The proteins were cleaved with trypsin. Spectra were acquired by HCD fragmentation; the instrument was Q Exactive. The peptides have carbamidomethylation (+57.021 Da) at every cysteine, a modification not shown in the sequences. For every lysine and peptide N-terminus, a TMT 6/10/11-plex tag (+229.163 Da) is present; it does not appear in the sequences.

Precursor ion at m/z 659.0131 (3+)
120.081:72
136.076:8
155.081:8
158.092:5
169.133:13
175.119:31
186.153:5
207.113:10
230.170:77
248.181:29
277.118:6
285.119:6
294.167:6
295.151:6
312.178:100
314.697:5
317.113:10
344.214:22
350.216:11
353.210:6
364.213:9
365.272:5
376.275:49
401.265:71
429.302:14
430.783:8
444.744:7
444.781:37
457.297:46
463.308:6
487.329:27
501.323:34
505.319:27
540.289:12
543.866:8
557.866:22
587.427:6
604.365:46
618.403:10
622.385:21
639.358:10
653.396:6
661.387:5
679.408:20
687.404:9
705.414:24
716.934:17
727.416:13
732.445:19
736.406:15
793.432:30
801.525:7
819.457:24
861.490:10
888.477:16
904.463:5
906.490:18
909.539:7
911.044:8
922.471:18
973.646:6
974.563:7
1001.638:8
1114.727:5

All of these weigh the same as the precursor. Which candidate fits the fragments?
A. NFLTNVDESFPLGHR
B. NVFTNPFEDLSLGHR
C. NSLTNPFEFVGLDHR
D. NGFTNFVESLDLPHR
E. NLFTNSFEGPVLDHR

Answer: E (NLFTNSFEGPVLDHR).

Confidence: 0.99
Peak annotations: y2+ at 312.178, tag ion at 230.170, imm. F at 120.081, b3+ at 604.365, b2+ at 457.297, y1+ at 175.119, y7+ at 793.432, b5+ at 819.457, b4+ at 705.414, b1+ at 344.214, b6+ at 906.490, y8+ at 922.471, b6-H2O+ at 888.477, y6+ at 736.406, a2+ at 429.302, y4+ at 540.289, y5+ at 639.358, b4-H2O+ at 687.404, int(GP) at 155.081, y2-NH3+ at 295.151, y2-H2O+ at 294.167, int(FE) at 277.118, y8-H2O+ at 904.463, y1-NH3+ at 158.092